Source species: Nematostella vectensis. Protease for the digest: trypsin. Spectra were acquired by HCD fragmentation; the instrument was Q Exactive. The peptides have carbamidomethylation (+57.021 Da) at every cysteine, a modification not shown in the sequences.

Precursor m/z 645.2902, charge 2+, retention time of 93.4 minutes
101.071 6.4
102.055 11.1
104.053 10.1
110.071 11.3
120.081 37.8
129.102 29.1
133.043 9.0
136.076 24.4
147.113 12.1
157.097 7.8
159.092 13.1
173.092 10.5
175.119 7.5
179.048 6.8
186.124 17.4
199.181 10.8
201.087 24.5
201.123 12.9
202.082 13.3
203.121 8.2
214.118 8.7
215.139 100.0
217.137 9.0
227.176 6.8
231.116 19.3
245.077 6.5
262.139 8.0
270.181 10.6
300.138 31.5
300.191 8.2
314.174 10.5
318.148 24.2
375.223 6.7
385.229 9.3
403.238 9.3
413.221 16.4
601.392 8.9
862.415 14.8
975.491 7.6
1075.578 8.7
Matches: unassigned
Precursor neutral mass: 1288.566 Da